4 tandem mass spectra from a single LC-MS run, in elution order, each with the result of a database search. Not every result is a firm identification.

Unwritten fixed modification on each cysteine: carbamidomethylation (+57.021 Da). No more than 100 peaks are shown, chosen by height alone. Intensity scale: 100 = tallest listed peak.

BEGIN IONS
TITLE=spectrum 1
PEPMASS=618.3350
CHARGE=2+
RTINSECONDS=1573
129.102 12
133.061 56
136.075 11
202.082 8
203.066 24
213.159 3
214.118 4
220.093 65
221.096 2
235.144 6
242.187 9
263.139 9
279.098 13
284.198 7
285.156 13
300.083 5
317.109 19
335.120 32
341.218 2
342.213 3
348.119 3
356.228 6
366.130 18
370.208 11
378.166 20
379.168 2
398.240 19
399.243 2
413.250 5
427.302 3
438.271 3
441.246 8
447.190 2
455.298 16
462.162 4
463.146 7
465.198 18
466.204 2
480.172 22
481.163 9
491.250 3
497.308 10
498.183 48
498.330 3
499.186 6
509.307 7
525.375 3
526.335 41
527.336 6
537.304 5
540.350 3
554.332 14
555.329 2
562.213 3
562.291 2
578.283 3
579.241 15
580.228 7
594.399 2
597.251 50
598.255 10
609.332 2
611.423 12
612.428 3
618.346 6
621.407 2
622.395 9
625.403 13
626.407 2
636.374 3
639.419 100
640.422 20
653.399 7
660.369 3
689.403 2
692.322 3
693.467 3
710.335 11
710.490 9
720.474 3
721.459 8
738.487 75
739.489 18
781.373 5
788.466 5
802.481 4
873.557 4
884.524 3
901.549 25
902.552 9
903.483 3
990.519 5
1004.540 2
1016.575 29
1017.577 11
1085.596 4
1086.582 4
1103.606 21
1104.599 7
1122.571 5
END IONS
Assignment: IKNVAIVYDSN, 0.99
Bonds covered: 10 of 10
Peak identities: 639.419 = b(6); 738.487 = b(7); 220.093 = y(2); 133.061 = y(1); 597.251 = y(5); 498.183 = y(4); 526.335 = b(5); 335.120 = y(3); 1016.575 = b(9); 901.549 = b(8); 203.066 = y(2)-NH3; 480.172 = y(4)-H2O; 1103.606 = b(10); 378.166 = VYD internal; 640.422 = b(6) 13C; 398.240 = NVAI internal; 317.109 = y(3)-H2O; 366.130 = YDS internal; 739.489 = b(7) 13C; 465.198 = VYDS internal; 455.298 = b(4); 579.241 = y(5)-H2O; 279.098 = YD internal; 285.156 = NVA internal; 611.423 = a(6); 1017.577 = b(9) 13C; 136.075 = immonium Y; 710.335 = y(6); 598.255 = y(5) 13C; 263.139 = VY internal; 710.490 = a(7); 902.552 = b(8) 13C; 242.187 = b(2); 622.395 = b(6)-NH3; 202.082 = y(2)-H2O; 721.459 = b(7)-NH3; 580.228 = y(5)-NH3; 509.307 = b(5)-NH3; 284.198 = VAI internal; 235.144 = VY-CO internal; 527.336 = b(5) 13C; 499.186 = y(4) 13C; 356.228 = b(3); 1122.571 = y(10); 413.250 = KNVA internal; 781.373 = y(7); 873.557 = a(8); 214.118 = NV internal; 1085.596 = b(10)-H2O; 1086.582 = b(10)-NH3; 491.250 = IVYD internal; 438.271 = b(4)-NH3; 884.524 = b(8)-NH3; 213.159 = IV internal; 720.474 = b(7)-H2O; 427.302 = a(4); 342.213 = KNV internal; 612.428 = a(6) 13C; 348.119 = YDS-H2O internal; 692.322 = y(6)-H2O; 621.407 = b(6)-H2O; 609.332 = prec-H2O++; 466.204 = VYDS internal 13C; 379.168 = VYD internal 13C; 399.243 = NVAI internal 13C; 221.096 = y(2) 13C

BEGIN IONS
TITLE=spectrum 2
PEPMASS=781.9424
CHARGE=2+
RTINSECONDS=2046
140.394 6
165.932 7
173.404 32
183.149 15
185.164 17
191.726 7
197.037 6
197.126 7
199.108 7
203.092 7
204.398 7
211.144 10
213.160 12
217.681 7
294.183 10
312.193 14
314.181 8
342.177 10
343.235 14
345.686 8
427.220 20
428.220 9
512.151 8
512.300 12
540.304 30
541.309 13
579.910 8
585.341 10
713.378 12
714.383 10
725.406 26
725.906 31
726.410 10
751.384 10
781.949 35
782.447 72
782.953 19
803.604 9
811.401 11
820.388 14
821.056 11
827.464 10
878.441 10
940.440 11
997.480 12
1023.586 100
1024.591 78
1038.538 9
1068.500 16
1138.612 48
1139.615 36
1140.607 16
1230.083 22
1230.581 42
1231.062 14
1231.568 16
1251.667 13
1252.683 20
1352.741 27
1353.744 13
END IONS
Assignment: LPTIDPVIQ(deam)GANPVK, 0.95
Bonds covered: 8 of 14
Peak identities: 1023.586 = y(10); 1024.591 = y(10) 13C; 1138.612 = y(11); 1139.615 = y(11) 13C; 781.949 = prec++; 725.906 = y(14)++ 13C; 540.304 = b(5); 1352.741 = y(13); 725.406 = y(14)++; 427.220 = PTID internal; 185.164 = VI-CO internal; 183.149 = a(2); 312.193 = b(3); 343.235 = y(3); 1353.744 = y(13) 13C; 541.309 = b(5) 13C; 213.160 = VI internal; 512.300 = y(10)++; 827.464 = y(8); 726.410 = y(14)++ 13C2; 294.183 = b(3)-H2O; 211.144 = b(2); 585.341 = y(6); 428.220 = PTID internal 13C; 199.108 = PT internal

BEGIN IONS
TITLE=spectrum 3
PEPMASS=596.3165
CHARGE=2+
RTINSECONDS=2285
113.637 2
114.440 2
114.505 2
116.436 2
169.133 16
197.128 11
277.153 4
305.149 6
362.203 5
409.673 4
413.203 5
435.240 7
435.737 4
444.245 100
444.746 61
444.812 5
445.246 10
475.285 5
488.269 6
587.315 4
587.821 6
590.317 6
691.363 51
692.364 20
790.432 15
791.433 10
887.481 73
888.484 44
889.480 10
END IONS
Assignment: unassigned

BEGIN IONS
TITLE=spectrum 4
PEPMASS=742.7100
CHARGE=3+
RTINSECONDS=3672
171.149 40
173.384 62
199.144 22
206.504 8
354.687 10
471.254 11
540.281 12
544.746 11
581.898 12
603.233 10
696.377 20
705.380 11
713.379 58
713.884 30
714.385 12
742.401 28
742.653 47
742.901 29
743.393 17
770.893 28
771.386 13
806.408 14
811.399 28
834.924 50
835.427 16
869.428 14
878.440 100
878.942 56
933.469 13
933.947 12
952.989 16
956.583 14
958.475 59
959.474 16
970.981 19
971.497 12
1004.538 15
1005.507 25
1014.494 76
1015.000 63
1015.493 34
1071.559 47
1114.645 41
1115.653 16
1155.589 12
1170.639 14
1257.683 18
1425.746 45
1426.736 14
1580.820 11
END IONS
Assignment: VVSGQSGADPASVIFDAIEHAR, 0.99
Bonds covered: 12 of 21
Peak identities: 878.440 = y(17)++; 1014.494 = y(20)++; 1015.000 = y(20)++ 13C; 958.475 = y(8); 713.379 = y(13)++; 878.942 = y(17)++ 13C; 834.924 = y(16)++; 1071.559 = y(9); 1425.746 = y(13); 171.149 = a(2); 1015.493 = y(20)++ 13C2; 713.884 = y(13)++ 13C; 811.399 = y(7); 770.893 = y(14)++; 199.144 = b(2); 696.377 = y(6); 970.981 = y(19)++; 835.427 = y(16)++ 13C; 959.474 = y(8) 13C; 1170.639 = y(10); 806.408 = y(15)++; 869.428 = y(17)-H2O++; 933.469 = y(18)-H2O++; 933.947 = y(18)-NH3++; 540.281 = b(6)-H2O; 714.385 = y(13)++ 13C2; 471.254 = b(5)

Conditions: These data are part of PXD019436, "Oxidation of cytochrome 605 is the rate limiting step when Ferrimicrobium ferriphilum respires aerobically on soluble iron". The sample originates from Ferrimicrobium acidiphilum DSM 19497. The study asks which respiratory proteins let the acidophilic actinobacterium Ferrimicrobium acidiphilum oxidise extracellular ferrous iron, combining in situ absorbance kinetics on intact cells with genomic and proteomic analysis. For the proteome, a single cell pellet was digested and fractionated offline into 12 fractions, each analysed by LC-MS/MS. Recorded for this sample: strain: DSM 19497; material: cells. Protease: trypsin. Fragmentation: HCD; instrument: Orbitrap Fusion.